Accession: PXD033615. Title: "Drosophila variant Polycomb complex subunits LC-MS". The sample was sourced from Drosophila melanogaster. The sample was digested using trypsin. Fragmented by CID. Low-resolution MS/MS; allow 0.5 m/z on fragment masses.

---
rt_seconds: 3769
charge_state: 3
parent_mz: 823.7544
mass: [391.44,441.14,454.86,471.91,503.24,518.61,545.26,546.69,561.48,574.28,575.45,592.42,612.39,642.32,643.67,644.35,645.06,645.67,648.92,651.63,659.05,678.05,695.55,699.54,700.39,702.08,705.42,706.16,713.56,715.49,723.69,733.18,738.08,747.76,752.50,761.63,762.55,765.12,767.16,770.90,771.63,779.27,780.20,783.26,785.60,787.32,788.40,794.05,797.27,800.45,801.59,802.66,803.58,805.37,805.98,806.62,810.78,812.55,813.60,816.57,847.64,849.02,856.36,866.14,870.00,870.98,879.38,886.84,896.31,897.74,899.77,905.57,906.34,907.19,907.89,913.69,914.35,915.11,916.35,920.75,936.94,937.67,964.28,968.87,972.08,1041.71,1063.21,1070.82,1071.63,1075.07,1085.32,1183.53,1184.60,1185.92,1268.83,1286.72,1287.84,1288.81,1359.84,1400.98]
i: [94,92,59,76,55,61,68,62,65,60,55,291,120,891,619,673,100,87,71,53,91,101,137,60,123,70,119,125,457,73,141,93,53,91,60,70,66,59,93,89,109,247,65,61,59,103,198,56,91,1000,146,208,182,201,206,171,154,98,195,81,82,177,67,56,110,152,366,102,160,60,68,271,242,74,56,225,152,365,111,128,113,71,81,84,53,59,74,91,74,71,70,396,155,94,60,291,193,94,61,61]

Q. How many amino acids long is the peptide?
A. Length: 21 residues.

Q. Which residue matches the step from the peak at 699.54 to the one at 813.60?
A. With a residue mass of 114.04, asparagine (N) matches the gap of 114.06.

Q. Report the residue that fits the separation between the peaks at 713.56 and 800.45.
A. Gap of 86.89 observed, consistent with residue mass 87.03 for serine (S).

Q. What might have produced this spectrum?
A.
1) FHLTLSNEQLPEM(ox)ISAPELQR (confident)

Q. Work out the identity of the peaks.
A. 545.26 [y4], 642.32 [y5], 713.56 [y6], 800.45 [y7], 913.69 [y8], 1286.72 [y11], 643.67 [y11++], 700.39 [y12++], 612.39 [b5], 699.54 [b6], 813.60 [b7], 471.91 [b8++], 1183.53 [b10], 592.42 [b10++], 705.42 [b12++], 779.27 [b13++], 879.38 [b15++], 695.55 [y6-H2O], 870.00 [b15-H2O++], 905.57 [b16-H2O++], 801.59 [y7 isotope], 1184.60 [b10 isotope], 1287.84 [y11 isotope]

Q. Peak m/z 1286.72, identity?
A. What appears at m/z 1286.72 is y11, namely the last 11 residues (PEMISAPELQR), charge 1+.

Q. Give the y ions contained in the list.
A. y4, y5, y6, y7, y8, y11 and y12.

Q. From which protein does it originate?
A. Polycomb protein Su(z)12 (Su(z)12, Q9NJG9), residues 323 to 343.

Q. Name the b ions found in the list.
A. b5, b6, b7, b8, b10, b12, b13 and b15.